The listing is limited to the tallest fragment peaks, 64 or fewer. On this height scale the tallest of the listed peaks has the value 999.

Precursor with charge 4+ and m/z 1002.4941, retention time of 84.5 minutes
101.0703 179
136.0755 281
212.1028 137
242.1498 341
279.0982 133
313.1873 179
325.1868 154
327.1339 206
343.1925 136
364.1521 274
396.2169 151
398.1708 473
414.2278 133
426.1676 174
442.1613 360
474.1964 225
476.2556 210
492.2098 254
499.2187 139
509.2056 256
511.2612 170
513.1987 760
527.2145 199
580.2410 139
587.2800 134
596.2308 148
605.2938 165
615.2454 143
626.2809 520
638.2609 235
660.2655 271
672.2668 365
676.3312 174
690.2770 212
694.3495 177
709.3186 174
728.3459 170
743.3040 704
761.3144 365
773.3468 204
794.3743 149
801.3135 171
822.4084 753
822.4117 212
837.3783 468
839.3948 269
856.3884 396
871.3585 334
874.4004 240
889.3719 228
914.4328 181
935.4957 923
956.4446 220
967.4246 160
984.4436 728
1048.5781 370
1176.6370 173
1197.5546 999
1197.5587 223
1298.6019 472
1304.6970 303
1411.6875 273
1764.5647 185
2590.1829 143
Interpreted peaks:
y7 914.4328
y10 +PAD 1197.5546
y11 +T 1298.6019
y12 +L 1411.6875
y22 2590.1829
b7 694.3495
b8 +Q 822.4117
b9 +I 935.4957
b10 +L 1048.5781
b11 +Q 1176.6370
b12 +Q 1304.6970
internal AQI 313.1873
immonium Q 101.0703
immonium Y 136.0755
Potential peptides: {"IGHSVEAQILQQLEVDYIDESEVLTPADWSEHIDK": "90%"}
Modified residues: none | Molecular formula: C177H272N44O62 | Share of listed intensity explained: 26% | Bonds covered: 11 of 34 | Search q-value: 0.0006

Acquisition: Digest: trypsin.